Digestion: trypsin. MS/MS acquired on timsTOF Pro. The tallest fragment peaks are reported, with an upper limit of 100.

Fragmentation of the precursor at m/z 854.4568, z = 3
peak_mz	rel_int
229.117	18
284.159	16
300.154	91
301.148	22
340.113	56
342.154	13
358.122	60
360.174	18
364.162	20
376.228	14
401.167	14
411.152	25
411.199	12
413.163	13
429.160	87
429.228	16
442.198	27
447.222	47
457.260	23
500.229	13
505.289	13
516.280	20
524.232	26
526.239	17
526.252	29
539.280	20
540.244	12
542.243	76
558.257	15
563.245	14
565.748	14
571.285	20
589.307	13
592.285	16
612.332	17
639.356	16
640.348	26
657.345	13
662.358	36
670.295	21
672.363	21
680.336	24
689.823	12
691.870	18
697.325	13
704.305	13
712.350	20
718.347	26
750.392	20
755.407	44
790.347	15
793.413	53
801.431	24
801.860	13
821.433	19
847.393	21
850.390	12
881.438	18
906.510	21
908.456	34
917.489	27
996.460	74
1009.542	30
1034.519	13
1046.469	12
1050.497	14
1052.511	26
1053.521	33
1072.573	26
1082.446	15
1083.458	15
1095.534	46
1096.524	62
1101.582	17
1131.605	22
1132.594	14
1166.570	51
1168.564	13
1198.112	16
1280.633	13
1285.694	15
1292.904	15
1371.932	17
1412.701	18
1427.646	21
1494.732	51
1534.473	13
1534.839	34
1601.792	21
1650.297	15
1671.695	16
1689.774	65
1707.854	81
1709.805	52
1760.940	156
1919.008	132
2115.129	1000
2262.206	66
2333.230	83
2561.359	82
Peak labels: 793.413 y7, 906.510 y8, 1534.839 y14, 1760.940 y16, 1919.008 y18, 1009.542 y19²⁺, 2115.129 y20, 2262.206 y21, 1131.605 y21²⁺, 2333.230 y22, 821.433 y23³⁺, 229.117 b2, 300.154 b3, 447.222 b4, 2561.359 precursor, 284.159 PVS internal, 364.162 PEH internal
Candidate: VEAFPVSAPEHIAAVHIETFAVAR
Confidence: probable, 90%
Molecular formula: C118H181N31O33
Explained intensity: 48%
Backbone bonds with an ion: 10 of 23
Protein: Vitellogenin (LOC100136426, A0A1S3P927)
Position in protein: 894-917